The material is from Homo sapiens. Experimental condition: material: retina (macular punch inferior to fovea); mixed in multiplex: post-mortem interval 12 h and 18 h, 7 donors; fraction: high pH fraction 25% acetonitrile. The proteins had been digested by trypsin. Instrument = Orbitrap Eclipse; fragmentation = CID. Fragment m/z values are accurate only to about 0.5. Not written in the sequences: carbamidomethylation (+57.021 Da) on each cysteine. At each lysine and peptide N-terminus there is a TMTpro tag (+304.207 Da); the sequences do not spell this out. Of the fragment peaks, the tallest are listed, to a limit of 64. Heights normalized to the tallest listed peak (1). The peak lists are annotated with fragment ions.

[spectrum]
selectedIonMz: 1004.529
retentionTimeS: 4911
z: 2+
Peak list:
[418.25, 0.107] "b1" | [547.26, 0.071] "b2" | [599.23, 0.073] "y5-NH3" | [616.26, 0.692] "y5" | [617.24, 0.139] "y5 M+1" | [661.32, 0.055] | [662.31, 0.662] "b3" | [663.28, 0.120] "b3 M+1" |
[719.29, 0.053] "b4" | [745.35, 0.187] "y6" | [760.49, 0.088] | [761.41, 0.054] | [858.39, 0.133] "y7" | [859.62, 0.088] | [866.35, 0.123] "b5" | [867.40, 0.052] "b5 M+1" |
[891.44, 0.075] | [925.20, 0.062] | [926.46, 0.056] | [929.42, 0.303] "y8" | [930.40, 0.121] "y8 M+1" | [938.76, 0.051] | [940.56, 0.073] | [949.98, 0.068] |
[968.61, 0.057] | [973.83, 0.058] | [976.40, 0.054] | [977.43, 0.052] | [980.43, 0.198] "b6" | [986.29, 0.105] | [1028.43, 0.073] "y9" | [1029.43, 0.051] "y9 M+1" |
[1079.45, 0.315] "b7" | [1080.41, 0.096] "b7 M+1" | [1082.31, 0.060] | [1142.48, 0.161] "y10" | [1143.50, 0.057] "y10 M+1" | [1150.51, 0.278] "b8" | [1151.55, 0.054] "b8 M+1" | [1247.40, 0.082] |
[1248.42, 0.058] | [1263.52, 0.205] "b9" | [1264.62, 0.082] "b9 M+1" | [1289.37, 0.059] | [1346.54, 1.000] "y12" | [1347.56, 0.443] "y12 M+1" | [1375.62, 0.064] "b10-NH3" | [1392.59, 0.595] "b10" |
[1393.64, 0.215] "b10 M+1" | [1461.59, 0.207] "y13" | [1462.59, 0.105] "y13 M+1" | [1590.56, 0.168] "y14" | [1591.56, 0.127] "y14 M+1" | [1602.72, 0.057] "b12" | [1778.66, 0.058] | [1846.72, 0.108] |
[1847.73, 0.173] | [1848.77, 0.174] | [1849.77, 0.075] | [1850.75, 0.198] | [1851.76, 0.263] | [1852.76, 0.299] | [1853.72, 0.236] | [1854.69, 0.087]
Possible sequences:
#1 LEDGFNVALEPLACR (confidence 99%)
Chemical formula: C82[13C]7H143N21[15N]2O27S
Theoretical neutral mass: 2007.0420 Da
Backbone bonds with an ion: 11 of 14
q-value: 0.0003
Protein: Cytosolic endo-beta-N-acetylglucosaminidase (ENGASE, Q8NFI3)
Neutral mass: 2007.043 Da
Stretches of unproven order: P11-L12, A13-R15